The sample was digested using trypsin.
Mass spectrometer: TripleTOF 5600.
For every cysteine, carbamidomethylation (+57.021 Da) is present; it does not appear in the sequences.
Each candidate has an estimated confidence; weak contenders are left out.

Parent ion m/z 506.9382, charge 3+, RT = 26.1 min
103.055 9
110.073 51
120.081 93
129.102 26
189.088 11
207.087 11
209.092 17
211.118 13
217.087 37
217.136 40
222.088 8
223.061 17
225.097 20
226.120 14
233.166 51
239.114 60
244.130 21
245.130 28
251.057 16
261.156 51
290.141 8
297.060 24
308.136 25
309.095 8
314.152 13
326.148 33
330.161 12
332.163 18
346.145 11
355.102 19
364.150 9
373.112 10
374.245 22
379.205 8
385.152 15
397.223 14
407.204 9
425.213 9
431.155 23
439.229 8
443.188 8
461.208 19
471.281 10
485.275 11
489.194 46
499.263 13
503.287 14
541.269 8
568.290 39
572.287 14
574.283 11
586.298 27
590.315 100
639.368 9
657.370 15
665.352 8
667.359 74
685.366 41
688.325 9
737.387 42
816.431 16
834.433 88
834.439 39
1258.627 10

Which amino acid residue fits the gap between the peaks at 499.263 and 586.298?
The gap equals 87.035 and corresponds to serine (S), which has a residue mass of 87.032.

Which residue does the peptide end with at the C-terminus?
The residue is lysine (K).

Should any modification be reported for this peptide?
None.

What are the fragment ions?
110.073 (imm. H), 120.081 (imm. F), 129.102 (y1-H2O+), 207.087 (internal-HS-H2O), 211.118 (internal-TH-CO), 225.097 (internal-HS), 233.166 (a2+), 239.114 (internal-TH), 244.130 (y2-NH3+), 245.130 (internal-PF), 261.156 (b2+), 308.136 (internal-THS-H2O), 314.152 (internal-PFS-H2O), 326.148 (internal-THS), 332.163 (internal-PFS), 364.150 (internal-FSE), 374.245 (y3+), 425.213 (internal-THSV), 439.229 (internal-ITHS), 485.275 (y4-H2O+), 499.263 (b4+), 503.287 (y4+), 568.290 (b5-H2O+), 574.283 (internal-PFSEI), 586.298 (b5+), 590.315 (y5+), 657.370 (a6+), 667.359 (b6-H2O+), 685.366 (b6+), 688.325 (internal-PFSEIN), 737.387 (y6+), 816.431 (y7-H2O+), 834.433 (y7+), 1258.627 (b11+)

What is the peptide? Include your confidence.
FITHSVPFSEINK - 0.99

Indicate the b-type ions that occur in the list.
b2, b4, b5, b6 and b11.